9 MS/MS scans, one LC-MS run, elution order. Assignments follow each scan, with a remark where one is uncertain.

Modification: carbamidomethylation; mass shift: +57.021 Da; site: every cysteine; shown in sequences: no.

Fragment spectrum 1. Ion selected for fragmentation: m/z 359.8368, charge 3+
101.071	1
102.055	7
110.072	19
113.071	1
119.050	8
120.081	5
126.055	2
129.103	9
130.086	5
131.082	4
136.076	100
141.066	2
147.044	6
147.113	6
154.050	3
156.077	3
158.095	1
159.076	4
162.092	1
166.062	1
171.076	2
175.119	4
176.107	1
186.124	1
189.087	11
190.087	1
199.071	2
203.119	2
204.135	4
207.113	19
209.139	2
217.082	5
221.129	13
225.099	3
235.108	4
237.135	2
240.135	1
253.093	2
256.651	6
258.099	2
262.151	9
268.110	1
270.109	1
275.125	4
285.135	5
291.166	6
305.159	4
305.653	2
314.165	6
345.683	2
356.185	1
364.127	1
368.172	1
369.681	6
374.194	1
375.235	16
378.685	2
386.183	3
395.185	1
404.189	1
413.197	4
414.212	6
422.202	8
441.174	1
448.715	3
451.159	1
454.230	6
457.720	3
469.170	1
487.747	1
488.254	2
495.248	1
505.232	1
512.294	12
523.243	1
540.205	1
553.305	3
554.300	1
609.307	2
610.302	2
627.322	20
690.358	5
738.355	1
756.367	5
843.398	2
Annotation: 175.119 y1 +R, 262.151 y2 +S, 375.235 y3 +L, 512.294 y4 +H, 256.651 y4^2, 627.322 y5 +N(deam), 314.165 y5^2, 756.367 y6 +E, 378.685 y6^2, 843.398 y7 +S, 422.202 y7^2, 457.720 y8^2 +A, 235.108 b2 +YA, 158.095 y1-NH3, 609.307 y5-H2O, 305.159 y5-H2O^2, 305.653 y5-NH3^2, 738.355 y6-H2O, 369.681 y6-H2O^2, 413.197 y7-H2O^2, 448.715 y8-H2O^2, 207.113 a2, 131.082 int. AS-CO, 141.066 int. AS-H2O, 159.076 int. AS, 189.087 int. SE-CO, 199.071 int. SE-H2O, 217.082 int. SE, 225.099 int. N(deam)H-CO, 253.093 int. N(deam)H, 469.170 int. SEN(deam)H, 102.055 imm. E, 110.072 imm. H, 136.076 imm. Y
Best hit: YASEN(deam)HLSR
Estimated probability: 99%
Alternatives: nothing close
Bonds covered: 8 of 8

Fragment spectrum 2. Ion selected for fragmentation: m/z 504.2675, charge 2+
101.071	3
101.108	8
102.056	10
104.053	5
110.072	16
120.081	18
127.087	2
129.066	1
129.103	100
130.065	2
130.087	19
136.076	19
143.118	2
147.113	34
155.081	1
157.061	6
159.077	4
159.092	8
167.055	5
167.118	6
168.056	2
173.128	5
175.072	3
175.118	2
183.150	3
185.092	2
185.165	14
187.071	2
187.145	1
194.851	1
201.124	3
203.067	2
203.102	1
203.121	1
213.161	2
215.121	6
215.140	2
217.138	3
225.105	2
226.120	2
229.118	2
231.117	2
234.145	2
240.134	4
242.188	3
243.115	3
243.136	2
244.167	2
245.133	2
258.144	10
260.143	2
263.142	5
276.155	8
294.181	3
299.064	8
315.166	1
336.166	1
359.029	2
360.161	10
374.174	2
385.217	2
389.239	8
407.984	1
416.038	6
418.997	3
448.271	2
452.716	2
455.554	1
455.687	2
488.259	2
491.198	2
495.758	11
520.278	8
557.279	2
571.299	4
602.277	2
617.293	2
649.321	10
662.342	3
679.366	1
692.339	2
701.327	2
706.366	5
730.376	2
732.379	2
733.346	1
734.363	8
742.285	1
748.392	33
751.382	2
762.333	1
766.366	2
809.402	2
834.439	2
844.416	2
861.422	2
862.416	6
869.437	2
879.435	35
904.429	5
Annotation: 147.113 y1 +K, 276.155 y2 +E, 389.239 y3 +L, 520.278 y4 +M, 649.321 y5 +E, 748.392 y6 +V, 879.435 y7 +M, 260.143 b2 +KM, 488.259 b4 +VE, 732.379 b6 +ML, 861.422 b7 +E, 129.103 y1-H2O, 130.087 y1-NH3, 258.144 y2-H2O, 730.376 y6-H2O, 862.416 y7-NH3, 243.115 b2-NH3, 101.108 a1, 495.758 precursor-NH3^2, 360.161 int. MVE, 374.174 int. EML, 491.198 int. MVEM, 102.056 imm. E, 104.053 imm. M
Best hit: KMVEMLEK
Estimated probability: 99%
Alternatives: nothing close
Bonds covered: 7 of 7

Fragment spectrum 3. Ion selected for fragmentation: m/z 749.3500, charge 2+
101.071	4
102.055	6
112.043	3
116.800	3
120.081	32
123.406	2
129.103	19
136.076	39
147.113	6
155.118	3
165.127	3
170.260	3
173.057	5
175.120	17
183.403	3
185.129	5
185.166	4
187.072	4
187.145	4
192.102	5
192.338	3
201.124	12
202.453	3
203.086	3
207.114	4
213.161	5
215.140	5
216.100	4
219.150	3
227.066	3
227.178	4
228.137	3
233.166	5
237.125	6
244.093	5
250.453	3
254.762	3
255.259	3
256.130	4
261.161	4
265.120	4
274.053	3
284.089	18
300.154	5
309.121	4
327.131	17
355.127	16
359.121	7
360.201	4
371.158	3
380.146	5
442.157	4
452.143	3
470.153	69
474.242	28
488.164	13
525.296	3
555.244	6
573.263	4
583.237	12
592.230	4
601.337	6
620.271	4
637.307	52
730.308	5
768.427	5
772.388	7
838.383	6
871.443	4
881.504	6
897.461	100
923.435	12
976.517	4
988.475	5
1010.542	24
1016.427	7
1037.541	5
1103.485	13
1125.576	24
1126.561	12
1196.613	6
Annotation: 175.120 y1 +R, 360.201 y3 +AN, 474.242 y4 +N, 637.307 y5 +Y, 897.461 y7 +FL, 1010.542 y8 +I, 1125.576 y9 +D, 1196.613 y10 +A, 488.164 b5, 227.066 b2-H2O, 284.089 b3-H2O, 355.127 b4-H2O, 470.153 b5-H2O, 583.237 b6-H2O, 730.308 b7-H2O, 102.055 a1, 173.057 int. N(deam)G, 187.072 int. AD, 233.166 int. IF-CO, 244.093 int. N(deam)GA, 261.161 int. IF, 300.154 int. ADI, 359.121 int. N(deam)GAD, 120.081 imm. F, 136.076 imm. Y
Best hit: EN(deam)GADIFLYNANR
Estimated probability: 90%
Alternatives: nothing close
Bonds covered: 8 of 12

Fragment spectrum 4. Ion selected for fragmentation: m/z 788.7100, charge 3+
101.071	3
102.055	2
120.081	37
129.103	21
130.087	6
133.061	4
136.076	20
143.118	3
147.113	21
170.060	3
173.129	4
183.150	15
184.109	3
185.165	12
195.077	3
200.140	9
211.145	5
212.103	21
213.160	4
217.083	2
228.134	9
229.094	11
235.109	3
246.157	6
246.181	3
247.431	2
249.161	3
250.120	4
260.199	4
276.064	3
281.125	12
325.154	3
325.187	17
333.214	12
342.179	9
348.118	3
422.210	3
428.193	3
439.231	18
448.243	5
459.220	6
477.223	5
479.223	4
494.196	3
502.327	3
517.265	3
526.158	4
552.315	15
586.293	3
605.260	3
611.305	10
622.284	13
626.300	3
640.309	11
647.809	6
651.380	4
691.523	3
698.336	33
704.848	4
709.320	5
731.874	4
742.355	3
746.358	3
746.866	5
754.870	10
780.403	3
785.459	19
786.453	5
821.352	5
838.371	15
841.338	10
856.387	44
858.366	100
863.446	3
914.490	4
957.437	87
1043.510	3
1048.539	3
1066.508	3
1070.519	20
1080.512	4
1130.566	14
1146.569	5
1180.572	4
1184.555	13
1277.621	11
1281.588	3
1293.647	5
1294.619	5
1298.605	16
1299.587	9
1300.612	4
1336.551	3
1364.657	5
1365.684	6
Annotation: 147.113 y1 +K, 246.181 y2 +V, 333.214 y3 +S, 448.243 y4 +D, 611.305 y5 +Y, 698.336 y6 +S, 858.366 y7 +C, 957.437 y8 +V, 479.223 y8^2, 1070.519 y9 +L, 1184.555 y10 +N, 1298.605 y11 +N, 754.870 y13^2 +PL, 217.083 b2 +TD, 459.220 b4 +KN, 622.284 b5 +Y, 709.320 b6 +S, 856.387 b7 +F, 477.223 b8^2 +P, 1180.572 b10 +LN, 1294.619 b11 +N, 647.809 b11^2, 129.103 y1-H2O, 130.087 y1-NH3, 841.338 y7-NH3, 1281.588 y11-NH3, 746.358 y13-NH3^2, 605.260 b5-NH3, 838.371 b7-H2O, 183.150 int. PL-CO, 185.165 int. LV-CO, 200.140 int. LN-CO, 211.145 int. PL, 213.160 int. LV, 228.134 int. LN, 229.094 int. NN, 235.109 int. SF, 325.187 int. PLN, 342.179 int. LNN, 439.231 int. PLNN, 526.158 int. CSYD, 552.315 int. PLNNL, 651.380 int. PLNNLV, 120.081 imm. F, 136.076 imm. Y, 746.866 y13-NH3^2 iso1
Best hit: TDKNYSFPLNNLVCSYDSVK
Estimated probability: 99%
Alternatives: nothing close
Bonds covered: 17 of 19

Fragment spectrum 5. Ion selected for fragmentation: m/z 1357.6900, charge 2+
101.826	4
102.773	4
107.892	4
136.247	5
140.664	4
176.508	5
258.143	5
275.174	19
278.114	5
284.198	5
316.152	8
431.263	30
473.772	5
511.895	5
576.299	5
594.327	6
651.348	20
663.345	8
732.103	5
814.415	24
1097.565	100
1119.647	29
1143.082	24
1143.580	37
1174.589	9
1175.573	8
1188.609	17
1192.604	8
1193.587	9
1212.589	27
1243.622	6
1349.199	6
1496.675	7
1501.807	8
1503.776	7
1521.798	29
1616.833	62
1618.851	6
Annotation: 275.174 y2 +QK, 431.263 y4 +GV, 594.327 y5 +Y, 651.348 y6 +G, 814.415 y7 +Y, 1097.565 y10 +PSV, 1212.589 y11 +D, 1521.798 y14 +PLV, 1143.082 y21^2, 316.152 b3 +IDS, 663.345 b6 +IPH, 1192.604 b11, 1501.807 b14 +PLV, 1616.833 b15 +D, 258.143 y2-NH3, 1503.776 y14-H2O, 1174.589 b11-H2O, 1175.573 b11-NH3, 278.114 int. GYG, 1143.580 y21^2 iso1
Best hit: IDSIPHLNNSTPLVDPSVYGYGVQK via the M+1 peak
Estimated probability: 85%
Alternatives: nothing close
Bonds covered: 11 of 24

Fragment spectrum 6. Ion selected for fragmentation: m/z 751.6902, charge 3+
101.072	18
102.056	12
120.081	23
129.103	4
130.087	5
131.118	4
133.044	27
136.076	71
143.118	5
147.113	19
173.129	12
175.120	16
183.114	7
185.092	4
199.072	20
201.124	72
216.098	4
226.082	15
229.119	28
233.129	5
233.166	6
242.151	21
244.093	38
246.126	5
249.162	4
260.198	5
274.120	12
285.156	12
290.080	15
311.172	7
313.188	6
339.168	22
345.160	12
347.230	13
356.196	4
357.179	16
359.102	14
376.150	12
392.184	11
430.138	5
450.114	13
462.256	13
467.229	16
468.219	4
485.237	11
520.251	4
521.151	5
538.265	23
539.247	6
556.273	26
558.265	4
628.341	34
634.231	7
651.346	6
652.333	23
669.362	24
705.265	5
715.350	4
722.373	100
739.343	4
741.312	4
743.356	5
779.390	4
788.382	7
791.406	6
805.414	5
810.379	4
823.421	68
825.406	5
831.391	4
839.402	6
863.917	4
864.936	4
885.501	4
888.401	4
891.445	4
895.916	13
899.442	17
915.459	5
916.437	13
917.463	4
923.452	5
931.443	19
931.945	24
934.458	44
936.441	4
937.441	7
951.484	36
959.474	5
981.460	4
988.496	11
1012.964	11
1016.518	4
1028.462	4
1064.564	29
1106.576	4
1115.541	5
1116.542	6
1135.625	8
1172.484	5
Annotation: 147.113 y1 +K, 260.198 y2 +L, 347.230 y3 +S, 462.256 y4 +D, 722.373 y6 +PY, 823.421 y7 +T, 951.484 y8 +Q, 1064.564 y9 +L, 244.093 b2 +EN, 357.179 b3 +I, 485.237 b4 +Q, 556.273 b5 +A, 669.362 b6 +L, 129.103 y1-H2O, 130.087 y1-NH3, 805.414 y7-H2O, 934.458 y8-NH3, 226.082 b2-H2O, 339.168 b3-H2O, 467.229 b4-H2O, 538.265 b5-H2O, 539.247 b5-NH3, 651.346 b6-H2O, 652.333 b6-NH3, 1172.484 b10-NH3, 102.056 a1, 216.098 a2, 173.129 int. SL-CO, 183.114 int. SL-H2O, 201.124 int. SL, 242.151 int. IQ, 246.126 int. LC-CO, 274.120 int. LC, 290.080 int. CE, 313.188 int. IQA, 345.160 int. ALC, 356.196 int. NIQ, 376.150 int. PYD, 450.114 int. CEC, 521.151 int. CECA, 101.072 imm. Q, 133.044 imm. C(cam), 136.076 imm. Y
Best hit: ENIQALCECALQTPYDSLK
Estimated probability: 99%
Alternatives: nothing close
Bonds covered: 13 of 18

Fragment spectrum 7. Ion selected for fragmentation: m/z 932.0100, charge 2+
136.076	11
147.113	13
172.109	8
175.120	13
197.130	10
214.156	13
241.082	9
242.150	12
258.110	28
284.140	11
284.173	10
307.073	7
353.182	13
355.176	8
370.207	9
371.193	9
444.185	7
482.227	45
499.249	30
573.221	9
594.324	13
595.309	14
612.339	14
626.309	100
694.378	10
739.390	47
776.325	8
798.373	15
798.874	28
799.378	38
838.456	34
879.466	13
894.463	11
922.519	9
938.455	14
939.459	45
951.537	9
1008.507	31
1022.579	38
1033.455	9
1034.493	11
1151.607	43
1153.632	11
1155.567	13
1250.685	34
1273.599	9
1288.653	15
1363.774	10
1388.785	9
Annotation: 147.113 y1 +K, 284.173 y2 +H, 626.309 y5 +PMN, 739.390 y6 +L, 838.456 y7 +V, 951.537 y8 +I, 1022.579 y9 +A, 1151.607 y10 +E, 1250.685 y11 +V, 1363.774 y12 +L, 242.150 b2 +QI, 370.207 b3 +Q, 499.249 b4 +E, 612.339 b5 +L, 353.182 b3-NH3, 482.227 b4-NH3, 594.324 b5-H2O, 595.309 b5-NH3, 694.378 b6-NH3, 894.463 b8-NH3, 214.156 a2, 922.519 precursor-H2O^2, 258.110 int. QE, 371.193 int. IQE
Best hit: QIQELVEAIVLPMNHK via the M+1 peak
Estimated probability: 90%
Alternatives: nothing close
Bonds covered: 12 of 15

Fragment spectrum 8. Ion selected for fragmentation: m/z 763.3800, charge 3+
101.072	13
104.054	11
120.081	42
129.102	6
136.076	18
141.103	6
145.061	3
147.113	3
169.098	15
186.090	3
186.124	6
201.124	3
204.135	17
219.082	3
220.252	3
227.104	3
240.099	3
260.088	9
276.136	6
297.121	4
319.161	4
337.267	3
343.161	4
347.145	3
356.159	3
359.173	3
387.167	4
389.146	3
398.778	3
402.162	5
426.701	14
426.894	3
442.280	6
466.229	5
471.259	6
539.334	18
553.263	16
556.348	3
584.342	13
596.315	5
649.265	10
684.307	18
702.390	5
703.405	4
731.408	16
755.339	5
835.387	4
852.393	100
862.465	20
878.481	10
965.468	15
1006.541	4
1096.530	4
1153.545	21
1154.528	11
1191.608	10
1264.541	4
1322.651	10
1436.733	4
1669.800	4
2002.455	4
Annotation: 147.113 y1 +K, 204.135 y2 +G, 319.161 y3 +D, 466.229 y4 +F, 553.263 y5 +S, 684.307 y6 +M, 755.339 y7 +A, 852.393 y8 +P, 426.701 y8^2, 965.468 y9 +L, 1096.530 y10 +M, 1153.545 y11 +G, 471.259 b4, 584.342 b5 +I, 731.408 b6 +F, 878.481 b7 +F, 1006.541 b8 +Q, 1191.608 b10 +QG, 596.315 b10^2, 1322.651 b11 +M, 129.102 y1-H2O, 186.124 y2-H2O, 556.348 a5, 141.103 int. PA-CO, 169.098 int. PA, 186.090 int. QG, 219.082 int. MS, 276.136 int. FQ, 343.161 int. ENV, 649.265 int. PAMSFD, 101.072 imm. Q, 104.054 imm. M, 120.081 imm. F
Best hit: KENVIFFQQGMLPAMSFDGK via the M+1 peak
Estimated probability: 90%
Alternatives: nothing close
Bonds covered: 16 of 19

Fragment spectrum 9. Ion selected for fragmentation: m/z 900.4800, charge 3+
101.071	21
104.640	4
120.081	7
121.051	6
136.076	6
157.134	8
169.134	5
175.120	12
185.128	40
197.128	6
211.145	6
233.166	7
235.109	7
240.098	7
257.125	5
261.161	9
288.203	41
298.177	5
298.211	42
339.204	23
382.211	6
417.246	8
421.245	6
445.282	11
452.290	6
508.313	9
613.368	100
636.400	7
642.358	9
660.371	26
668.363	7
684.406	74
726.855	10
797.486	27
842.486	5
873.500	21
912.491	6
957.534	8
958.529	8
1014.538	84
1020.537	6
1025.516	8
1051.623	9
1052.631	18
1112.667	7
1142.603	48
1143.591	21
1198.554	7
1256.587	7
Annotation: 175.120 y1 +R, 288.203 y2 +L, 417.246 y3 +E, 613.368 y5 +PV, 684.406 y6 +A, 797.486 y7 +I, 1014.538 y9 +GC, 1142.603 y10 +Q, 185.128 b2 +AI, 298.211 b3 +L, 445.282 b4 +F, 660.371 b6 +SQ, 642.358 b6-H2O, 157.134 a2, 169.134 int. PV-CO, 197.128 int. PV, 211.145 int. PL, 233.166 int. LF-CO, 235.109 int. FS, 257.125 int. QQ, 261.161 int. LF, 339.204 int. QPL, 452.290 int. PLQI, 668.363 int. PLQITD, 101.071 imm. Q, 120.081 imm. F
Best hit: AILFSQPLQITDTQQGCIAPVELR via the M+1 peak
Estimated probability: 75%
Alternatives: AILFSQPLQ(deam)ITDTQQGCIAPVELR (confidence 5%)
The 1 Da shift has two readings: isotope or deamidation.

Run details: Biological source: Homo sapiens. Sample details: material: cell line. Digestion enzyme: trypsin. MS2 fragmentation method: HCD.